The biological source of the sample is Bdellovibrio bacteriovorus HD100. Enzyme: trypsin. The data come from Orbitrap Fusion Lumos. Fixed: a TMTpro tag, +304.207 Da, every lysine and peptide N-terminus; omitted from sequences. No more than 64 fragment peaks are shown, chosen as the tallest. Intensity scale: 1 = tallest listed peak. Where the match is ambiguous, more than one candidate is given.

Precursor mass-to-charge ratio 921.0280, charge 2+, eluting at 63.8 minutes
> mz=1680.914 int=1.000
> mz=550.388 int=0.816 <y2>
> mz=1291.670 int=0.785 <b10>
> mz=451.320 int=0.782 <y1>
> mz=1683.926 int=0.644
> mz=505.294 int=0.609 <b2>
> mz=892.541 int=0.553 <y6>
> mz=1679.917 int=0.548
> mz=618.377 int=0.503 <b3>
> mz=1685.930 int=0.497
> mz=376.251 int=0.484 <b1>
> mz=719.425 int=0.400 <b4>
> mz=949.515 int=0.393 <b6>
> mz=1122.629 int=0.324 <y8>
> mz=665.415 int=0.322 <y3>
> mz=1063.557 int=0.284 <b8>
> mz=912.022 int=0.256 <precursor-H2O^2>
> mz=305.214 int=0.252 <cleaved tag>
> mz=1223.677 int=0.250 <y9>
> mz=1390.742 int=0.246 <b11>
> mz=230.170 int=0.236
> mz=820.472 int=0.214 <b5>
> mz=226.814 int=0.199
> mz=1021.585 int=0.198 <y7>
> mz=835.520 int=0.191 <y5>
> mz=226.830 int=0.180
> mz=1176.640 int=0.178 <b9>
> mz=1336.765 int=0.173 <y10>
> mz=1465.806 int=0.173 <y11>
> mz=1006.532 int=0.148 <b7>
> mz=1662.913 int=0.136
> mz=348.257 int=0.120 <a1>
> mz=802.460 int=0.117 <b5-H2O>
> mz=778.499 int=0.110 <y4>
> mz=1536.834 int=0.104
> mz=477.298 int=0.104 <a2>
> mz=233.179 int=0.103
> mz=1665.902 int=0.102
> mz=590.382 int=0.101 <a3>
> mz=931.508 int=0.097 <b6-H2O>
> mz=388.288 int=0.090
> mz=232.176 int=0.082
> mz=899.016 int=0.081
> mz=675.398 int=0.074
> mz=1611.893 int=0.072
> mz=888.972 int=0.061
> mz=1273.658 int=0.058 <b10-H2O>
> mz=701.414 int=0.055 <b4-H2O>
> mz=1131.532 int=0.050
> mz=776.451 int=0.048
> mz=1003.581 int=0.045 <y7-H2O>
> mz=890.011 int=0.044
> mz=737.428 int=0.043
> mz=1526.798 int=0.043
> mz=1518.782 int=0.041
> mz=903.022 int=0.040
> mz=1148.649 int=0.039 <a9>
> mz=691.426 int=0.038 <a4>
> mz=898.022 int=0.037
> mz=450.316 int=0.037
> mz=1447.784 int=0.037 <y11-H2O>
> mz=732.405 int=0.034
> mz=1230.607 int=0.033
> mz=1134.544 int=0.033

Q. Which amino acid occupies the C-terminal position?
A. The residue is lysine (K).

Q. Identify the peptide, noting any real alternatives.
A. AELTTEGGLDVK, 99%